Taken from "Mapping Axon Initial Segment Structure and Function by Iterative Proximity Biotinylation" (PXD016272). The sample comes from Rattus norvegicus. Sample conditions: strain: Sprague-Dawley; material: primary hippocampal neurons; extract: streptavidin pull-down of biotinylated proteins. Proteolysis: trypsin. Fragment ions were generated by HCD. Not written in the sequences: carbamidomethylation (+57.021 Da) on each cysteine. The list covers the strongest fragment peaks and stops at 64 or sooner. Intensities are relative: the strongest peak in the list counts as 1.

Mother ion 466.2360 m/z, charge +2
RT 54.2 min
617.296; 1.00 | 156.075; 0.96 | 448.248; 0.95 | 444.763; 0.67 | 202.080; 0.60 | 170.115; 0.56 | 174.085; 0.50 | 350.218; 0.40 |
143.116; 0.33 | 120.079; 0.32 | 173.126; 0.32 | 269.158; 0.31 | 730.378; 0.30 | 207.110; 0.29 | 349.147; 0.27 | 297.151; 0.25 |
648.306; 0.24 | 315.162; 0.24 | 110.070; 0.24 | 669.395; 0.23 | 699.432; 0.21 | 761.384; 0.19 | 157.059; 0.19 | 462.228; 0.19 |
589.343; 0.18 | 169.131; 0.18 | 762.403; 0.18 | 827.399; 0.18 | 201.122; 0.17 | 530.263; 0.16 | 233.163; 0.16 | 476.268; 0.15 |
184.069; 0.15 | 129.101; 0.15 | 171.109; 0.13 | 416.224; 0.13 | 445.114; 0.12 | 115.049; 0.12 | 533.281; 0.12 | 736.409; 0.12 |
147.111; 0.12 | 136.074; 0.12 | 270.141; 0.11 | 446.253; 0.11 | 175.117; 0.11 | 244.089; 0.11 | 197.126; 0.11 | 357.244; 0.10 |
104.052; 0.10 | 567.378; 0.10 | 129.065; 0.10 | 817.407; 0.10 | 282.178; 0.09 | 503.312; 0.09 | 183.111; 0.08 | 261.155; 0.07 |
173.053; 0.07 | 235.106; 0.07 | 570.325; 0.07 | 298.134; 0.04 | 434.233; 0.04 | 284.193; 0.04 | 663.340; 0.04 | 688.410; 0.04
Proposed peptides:
1) NSISNFLH	99%
Precursor error: +1.6 ppm
Matched intensity: 41%
Protein match: Acetyl-CoA carboxylase 1 (Acaca, P11497)
Protein positions: 645-652
Neutral mass: 930.457 Da
Annotation: immonium H (110.070) | immonium F (120.079) | y1 (156.075) | a2 (174.085) | b2-H2O (184.069) | b2 (202.080) | y2 (269.158) | b3-H2O (297.151) | b3-NH3 (298.134) | b3 (315.162) | int(SNF) (349.147) | y3 (416.224) | int(ISNF) (462.228) | y4 (530.263) | y5 (617.296) | y6 (730.378) | y7 (817.407)